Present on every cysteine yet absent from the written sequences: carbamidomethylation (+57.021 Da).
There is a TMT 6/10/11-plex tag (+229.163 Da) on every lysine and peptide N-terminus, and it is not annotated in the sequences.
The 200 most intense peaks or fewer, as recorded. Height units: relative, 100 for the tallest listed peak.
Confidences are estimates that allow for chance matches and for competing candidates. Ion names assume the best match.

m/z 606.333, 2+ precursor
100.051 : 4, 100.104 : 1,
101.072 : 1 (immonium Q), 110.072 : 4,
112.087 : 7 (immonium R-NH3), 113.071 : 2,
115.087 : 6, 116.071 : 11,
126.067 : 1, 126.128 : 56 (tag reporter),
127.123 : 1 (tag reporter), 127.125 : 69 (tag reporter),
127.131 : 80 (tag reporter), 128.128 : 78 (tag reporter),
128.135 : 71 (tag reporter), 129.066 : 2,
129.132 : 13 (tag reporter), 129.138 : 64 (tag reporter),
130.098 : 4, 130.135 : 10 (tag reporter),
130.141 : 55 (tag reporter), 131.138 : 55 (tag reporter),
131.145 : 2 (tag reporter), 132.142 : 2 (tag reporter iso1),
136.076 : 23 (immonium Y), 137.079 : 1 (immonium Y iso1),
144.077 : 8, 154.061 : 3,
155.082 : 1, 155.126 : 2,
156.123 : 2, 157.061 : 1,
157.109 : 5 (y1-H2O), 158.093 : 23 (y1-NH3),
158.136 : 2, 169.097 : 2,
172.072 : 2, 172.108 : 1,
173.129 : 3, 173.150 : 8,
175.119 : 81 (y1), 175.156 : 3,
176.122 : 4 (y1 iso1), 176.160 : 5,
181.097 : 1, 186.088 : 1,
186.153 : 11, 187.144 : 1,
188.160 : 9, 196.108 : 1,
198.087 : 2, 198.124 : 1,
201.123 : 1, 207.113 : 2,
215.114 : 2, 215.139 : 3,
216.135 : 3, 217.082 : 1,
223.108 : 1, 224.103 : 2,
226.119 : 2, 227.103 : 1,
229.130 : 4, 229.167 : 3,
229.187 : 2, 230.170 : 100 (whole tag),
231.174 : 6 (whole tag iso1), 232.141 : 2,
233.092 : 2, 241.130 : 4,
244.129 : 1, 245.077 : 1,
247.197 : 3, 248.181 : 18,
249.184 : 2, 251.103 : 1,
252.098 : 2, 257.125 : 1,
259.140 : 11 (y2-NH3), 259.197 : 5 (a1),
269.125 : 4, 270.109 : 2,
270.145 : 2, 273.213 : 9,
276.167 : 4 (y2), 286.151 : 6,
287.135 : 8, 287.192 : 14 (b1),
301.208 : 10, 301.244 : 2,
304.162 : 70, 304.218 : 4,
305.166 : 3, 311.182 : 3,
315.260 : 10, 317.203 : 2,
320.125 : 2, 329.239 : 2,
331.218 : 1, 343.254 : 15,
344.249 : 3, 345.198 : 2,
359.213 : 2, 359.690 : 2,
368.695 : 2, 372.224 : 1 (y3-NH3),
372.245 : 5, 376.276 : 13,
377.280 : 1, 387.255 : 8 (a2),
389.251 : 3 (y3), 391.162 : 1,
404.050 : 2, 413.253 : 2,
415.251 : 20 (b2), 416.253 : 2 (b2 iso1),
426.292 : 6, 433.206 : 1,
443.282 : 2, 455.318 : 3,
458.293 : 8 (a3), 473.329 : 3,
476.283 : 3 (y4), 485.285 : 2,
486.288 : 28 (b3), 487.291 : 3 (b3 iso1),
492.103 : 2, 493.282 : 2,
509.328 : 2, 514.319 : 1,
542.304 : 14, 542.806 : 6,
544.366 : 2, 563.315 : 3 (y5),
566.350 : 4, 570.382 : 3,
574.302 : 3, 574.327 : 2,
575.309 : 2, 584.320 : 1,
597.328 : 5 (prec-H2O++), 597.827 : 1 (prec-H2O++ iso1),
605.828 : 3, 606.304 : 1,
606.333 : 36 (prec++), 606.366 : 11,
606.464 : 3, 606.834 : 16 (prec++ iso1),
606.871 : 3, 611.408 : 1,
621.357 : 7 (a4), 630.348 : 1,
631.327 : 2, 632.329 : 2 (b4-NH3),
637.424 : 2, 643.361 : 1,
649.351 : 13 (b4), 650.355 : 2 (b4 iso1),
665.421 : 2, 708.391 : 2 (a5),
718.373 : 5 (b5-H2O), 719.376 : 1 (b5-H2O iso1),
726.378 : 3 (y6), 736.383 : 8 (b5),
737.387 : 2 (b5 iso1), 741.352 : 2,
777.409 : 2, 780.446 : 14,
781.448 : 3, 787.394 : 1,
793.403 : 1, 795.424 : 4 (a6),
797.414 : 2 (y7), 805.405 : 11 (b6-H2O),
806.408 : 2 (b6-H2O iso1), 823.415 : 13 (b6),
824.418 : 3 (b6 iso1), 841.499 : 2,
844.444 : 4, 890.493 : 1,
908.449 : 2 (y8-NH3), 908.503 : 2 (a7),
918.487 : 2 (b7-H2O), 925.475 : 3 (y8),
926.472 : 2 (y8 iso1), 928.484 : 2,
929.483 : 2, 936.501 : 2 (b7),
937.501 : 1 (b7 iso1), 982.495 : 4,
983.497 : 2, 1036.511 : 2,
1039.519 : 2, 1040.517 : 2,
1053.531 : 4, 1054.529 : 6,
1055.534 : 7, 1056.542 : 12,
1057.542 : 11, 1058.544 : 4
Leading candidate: GQAYSSITR
Assignment confidence: firm, 99%
Modifications: only the fixed ones; Formula: C49[13C]4H87N14[15N]O17; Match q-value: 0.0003; Protein match: Tr-type G domain-containing protein (EHUX00137_LOCUS26788, A0A6U8P4X7); Protein's organism: Emiliania huxleyi; Neutral mass: 1210.651 Da

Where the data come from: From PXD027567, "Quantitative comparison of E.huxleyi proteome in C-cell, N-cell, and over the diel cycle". Derived from Emiliania huxleyi. The protease used was trypsin. Tandem mass spectra were obtained on Q Exactive HF by means of HCD fragmentation.